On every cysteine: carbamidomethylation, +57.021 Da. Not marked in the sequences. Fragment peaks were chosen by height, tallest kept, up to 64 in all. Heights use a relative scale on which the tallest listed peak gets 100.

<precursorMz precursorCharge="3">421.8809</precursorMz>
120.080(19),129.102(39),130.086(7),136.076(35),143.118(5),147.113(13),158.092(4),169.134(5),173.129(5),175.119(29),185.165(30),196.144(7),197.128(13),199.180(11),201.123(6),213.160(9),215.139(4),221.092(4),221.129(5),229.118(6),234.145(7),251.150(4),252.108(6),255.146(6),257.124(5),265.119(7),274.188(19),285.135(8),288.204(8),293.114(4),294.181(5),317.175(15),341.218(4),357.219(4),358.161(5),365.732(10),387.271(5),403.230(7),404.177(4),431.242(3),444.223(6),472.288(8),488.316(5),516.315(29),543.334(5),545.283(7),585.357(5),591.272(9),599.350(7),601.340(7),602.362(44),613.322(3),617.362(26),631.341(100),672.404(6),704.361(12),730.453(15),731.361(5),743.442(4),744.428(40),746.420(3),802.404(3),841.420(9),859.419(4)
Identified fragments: 120.080 = immonium F; 129.102 = y1-H2O; 130.086 = y1-NH3; 136.076 = immonium Y; 147.113 = y1; 294.181 = y2; 431.242 = y3; 444.223 = b4-H2O; 545.283 = y4; 731.361 = y5; 802.404 = y6; 859.419 = y7
Matches: {"QLYGAWNHFK": "fairly high"}
Mods: none; Calculated mass: 1262.6196 Da; Error: +1.0 ppm; Bond coverage: 7 of 9; Order not fixed by the main ion series: Q1-Y3

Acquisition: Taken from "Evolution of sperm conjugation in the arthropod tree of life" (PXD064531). Sample conditions: organism: Cuerna striata; material: spermatostyles (pooled from several males); extract: SDS-PAGE gel slice, in-gel tryptic digest; fraction: gel slice 3. Cleavage enzyme: trypsin. For these measurements the instrument was Orbitrap Fusion Lumos.